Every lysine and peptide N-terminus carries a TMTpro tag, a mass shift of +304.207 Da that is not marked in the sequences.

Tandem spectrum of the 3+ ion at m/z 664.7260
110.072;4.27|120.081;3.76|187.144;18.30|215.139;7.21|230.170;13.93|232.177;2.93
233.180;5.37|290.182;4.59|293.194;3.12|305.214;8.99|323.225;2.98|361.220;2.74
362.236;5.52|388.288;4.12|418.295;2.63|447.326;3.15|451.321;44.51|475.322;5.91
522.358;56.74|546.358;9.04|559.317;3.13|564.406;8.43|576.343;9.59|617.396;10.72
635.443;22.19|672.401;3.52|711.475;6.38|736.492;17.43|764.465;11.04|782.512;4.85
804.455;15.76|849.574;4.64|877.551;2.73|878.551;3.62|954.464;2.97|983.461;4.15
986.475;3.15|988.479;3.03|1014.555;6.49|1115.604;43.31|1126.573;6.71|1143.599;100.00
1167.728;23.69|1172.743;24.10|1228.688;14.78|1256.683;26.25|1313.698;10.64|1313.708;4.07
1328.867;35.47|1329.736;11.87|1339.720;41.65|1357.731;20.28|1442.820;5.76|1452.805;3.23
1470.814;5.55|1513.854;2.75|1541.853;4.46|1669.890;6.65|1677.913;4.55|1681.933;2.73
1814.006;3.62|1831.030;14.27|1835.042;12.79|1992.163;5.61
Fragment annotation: 451.321 = y1, 522.358 = y2, 635.443 = y3, 736.492 = y4, 849.574 = y5, 546.358 = y7++, 576.343 = b2, 804.455 = b4, 1014.555 = b6, 1143.599 = b7, 1256.683 = b8, 1357.731 = b9, 1470.814 = b10, 1541.853 = b11, 1513.854 = y11-H2O, 559.317 = b2-NH3, 672.401 = b3-NH3, 1126.573 = b7-NH3, 1339.720 = b9-H2O, 1452.805 = b10-H2O, 1115.604 = a7, 1228.688 = a8, 1329.736 = a9, 1442.820 = a10, 1992.163 = precursor, 187.144 = LT-CO internal, 215.139 = LT internal, 305.214 = intact tag
Possible sequences:
- RDIDD[-18.0106]LELTLAK	80%
- RDIDDLE[-18.0106]LTLAK	5%
These differ only in where the modification sits.
From protein: Myosin-7 (MYH7, P12883) | Protein positions: 952-963 | Measured neutral mass: 1991.156 Da

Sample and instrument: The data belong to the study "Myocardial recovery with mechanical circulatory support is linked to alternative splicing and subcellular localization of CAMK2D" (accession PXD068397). Taxonomy: Homo sapiens. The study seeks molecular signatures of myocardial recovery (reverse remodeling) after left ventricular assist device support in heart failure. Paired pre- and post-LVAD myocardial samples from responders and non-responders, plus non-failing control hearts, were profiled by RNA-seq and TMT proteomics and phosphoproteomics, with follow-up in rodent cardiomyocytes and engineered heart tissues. The digest was prepared with trypsin. Data acquired on Q Exactive HF-X. Peaks come from MaxQuant's processed lists, in which most multiply charged fragments are given as 1+.